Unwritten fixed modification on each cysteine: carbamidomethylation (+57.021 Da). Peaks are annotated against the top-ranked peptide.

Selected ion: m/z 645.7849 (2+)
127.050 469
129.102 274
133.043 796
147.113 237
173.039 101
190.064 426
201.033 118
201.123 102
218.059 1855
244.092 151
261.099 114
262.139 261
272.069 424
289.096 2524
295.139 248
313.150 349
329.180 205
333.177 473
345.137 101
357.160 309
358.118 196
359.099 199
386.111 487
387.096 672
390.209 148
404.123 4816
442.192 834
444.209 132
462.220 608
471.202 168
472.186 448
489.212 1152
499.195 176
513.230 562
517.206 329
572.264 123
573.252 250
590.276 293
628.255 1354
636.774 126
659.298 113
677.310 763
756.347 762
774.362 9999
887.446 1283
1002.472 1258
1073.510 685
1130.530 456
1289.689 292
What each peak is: 129.10 (y1-H2O), 133.04 (a1), 147.11 (y1), 190.06 (a2), 218.06 (b2), 244.09 (internal GAD), 261.10 (a3), 262.14 (y2), 289.10 (b3), 295.14 (internal PSQ-H2O), 313.15 (internal PSQ), 333.18 (y3), 345.14 (internal SQE), 386.11 (b4-H2O), 404.12 (b4), 442.19 (internal PSQE), 444.21 (y4-H2O), 462.22 (y4), 489.21 (a5), 499.20 (b5-H2O), 513.23 (internal PSQEA), 517.21 (b5), 572.26 (y5-H2O), 573.25 (y5-NH3), 590.28 (y5), 628.26 (internal PSQEAD), 636.77 (parent-H2O++), 659.30 (y6-H2O), 677.31 (y6), 756.35 (y7-H2O), 774.36 (y7), 887.45 (y8), 1002.47 (y9), 1073.51 (y10), 1130.53 (y11)
Proposed peptides:
  CGADIPSQEADK (prob. 0.99)
Chemical formula: C51H83N15O22S
Calculated monoisotopic mass: 1289.5558 Da
Precursor mass error: -0.4 ppm
Bonds covered: 11 of 11
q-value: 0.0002

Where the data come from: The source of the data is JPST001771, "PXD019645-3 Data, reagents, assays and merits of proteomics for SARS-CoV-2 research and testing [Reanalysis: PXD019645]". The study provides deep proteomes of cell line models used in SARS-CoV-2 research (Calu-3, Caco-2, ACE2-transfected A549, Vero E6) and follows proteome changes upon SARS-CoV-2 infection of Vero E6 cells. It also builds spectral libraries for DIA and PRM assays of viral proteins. Recorded for this sample: material: cells. Proteins were proteolysed with trypsin. The data come from Orbitrap Fusion Lumos.